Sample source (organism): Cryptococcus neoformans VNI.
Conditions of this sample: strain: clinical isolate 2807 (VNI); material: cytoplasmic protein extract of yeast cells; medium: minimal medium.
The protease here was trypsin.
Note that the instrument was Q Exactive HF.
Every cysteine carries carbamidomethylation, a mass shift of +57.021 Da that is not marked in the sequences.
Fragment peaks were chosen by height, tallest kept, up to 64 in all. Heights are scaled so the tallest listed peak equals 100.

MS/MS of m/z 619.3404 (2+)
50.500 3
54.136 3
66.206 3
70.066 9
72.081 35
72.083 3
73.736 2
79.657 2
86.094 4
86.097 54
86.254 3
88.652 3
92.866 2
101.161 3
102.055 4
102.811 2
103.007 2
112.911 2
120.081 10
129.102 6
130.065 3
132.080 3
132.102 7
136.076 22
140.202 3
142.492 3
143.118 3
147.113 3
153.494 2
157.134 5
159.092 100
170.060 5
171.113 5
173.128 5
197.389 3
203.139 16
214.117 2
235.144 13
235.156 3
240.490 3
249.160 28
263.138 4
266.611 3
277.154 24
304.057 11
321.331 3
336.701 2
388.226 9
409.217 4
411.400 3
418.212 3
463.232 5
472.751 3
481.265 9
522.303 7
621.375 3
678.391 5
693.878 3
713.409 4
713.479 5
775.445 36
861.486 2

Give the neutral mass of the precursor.
The calculation (m/z − 1.00728) × 2 returns 1236.666 Da.

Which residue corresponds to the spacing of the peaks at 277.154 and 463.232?
A gap of 186.078 fits tryptophan (W), residue mass 186.079.

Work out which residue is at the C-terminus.
R, arginine.

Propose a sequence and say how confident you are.
  YLWPGVLSFR, 99%

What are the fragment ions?
159.092: imm(W) | 86.097: imm(L/I) | 775.445: y7 | 72.081: imm(V) | 249.160: a2 | 277.154: b2 | 136.076: imm(Y) | 120.081: imm(F) | 481.265: y8++ | 388.226: y7++ | 70.066: imm(P) | 522.303: y4 | 463.232: b3 | 678.391: y6 | 409.217: y3 | 472.751: y8-NH3++ | 621.375: y5

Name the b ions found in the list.
b2 and b3.

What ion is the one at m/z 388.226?
At m/z 388.226: y7++, corresponding to the last 7 residues (PGVLSFR), charge 2+.

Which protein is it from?
Fatty acid synthase subunit beta, fungi type (CNAG_02099, J9VVH4), residues 2009 to 2018.